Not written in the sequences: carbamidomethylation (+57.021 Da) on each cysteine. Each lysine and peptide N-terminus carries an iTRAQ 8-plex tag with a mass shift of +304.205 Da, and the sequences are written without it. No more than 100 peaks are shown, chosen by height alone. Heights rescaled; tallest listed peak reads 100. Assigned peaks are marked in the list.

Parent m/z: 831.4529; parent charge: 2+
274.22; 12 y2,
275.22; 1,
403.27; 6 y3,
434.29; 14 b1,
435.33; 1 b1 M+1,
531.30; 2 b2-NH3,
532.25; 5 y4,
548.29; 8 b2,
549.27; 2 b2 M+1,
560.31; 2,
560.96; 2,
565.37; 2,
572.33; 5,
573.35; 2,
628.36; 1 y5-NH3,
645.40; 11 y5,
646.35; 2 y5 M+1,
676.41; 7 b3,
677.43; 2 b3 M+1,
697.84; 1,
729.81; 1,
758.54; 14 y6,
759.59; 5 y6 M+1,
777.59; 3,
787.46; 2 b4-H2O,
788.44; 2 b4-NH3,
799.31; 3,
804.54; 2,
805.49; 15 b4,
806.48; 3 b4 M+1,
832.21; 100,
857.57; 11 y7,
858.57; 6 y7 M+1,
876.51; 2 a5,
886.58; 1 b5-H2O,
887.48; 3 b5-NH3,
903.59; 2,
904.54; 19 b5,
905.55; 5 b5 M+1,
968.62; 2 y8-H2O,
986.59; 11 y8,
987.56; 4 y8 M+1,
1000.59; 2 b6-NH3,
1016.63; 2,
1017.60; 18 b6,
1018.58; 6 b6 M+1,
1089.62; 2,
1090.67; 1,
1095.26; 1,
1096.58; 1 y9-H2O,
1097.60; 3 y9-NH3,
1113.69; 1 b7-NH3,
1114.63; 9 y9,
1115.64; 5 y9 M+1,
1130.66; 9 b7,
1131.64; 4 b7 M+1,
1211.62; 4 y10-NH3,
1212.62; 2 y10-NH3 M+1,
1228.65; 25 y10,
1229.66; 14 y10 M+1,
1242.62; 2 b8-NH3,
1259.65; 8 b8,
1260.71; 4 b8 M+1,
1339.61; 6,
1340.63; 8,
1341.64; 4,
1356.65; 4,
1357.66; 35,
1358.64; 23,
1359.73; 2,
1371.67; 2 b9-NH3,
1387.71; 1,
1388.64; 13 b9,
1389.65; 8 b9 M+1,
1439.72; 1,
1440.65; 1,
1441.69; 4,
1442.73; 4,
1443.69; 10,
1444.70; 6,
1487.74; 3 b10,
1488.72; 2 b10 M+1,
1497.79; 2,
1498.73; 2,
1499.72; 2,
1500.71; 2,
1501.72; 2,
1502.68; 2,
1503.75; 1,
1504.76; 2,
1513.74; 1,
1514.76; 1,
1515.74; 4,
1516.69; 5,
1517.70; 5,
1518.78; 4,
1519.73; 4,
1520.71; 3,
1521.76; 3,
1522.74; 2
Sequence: ENQEVILEEVR
Assignment confidence: near certain
Runners-up: none found
PTMs: only the fixed ones | Chemical formula: C64[13C]7H120N19[15N]O25 | Bond coverage: 10 of 10 | From protein: Sortilin-related receptor (Sorl1, P0DSP1) | Protein positions: 288-298 | Observed mass: 1660.891 Da | Residues the ladder does not order: none

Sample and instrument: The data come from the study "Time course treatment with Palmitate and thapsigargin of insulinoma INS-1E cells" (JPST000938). The sample derives from Rattus rattus. The sample: material: INS-1E insulinoma cells; strain: INS-1E. Digestion enzyme: trypsin. The fragmentation method was CID, and the measurements were made on LTQ Orbitrap Velos. MS2 resolution: low (0.5 m/z tolerance).